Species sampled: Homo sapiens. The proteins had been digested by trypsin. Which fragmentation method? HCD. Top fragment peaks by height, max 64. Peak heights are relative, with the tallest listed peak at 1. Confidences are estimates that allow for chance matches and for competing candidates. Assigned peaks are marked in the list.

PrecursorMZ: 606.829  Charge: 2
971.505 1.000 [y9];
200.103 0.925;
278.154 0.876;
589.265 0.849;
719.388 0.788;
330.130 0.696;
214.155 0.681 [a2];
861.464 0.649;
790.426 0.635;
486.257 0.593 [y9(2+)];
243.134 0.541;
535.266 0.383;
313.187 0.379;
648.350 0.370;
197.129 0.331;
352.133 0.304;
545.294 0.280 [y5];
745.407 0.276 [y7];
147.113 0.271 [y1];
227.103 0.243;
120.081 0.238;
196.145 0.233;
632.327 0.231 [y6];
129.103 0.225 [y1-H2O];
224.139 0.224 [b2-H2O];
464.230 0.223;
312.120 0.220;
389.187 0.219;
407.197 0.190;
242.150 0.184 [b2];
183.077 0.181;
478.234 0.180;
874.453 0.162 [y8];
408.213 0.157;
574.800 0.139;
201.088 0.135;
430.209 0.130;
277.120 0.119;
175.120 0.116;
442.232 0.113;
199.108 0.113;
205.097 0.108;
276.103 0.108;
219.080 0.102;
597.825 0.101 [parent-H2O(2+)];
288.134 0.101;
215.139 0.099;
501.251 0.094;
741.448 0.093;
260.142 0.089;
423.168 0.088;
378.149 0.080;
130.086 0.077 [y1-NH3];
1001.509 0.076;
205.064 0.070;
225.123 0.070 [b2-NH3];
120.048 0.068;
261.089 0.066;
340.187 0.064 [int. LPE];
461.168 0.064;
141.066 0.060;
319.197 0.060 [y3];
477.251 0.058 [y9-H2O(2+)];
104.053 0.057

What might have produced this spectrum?
QLPELSPETAK, secure
Probably co-isolated: FGM[Oxidation]AAALAGTMR [z=2] - y1 175.120, b2 205.097, b3 352.133, b4 423.168, y4 464.230, y5 535.266, y6 648.350, y7 719.388, y8 790.426, y9 861.464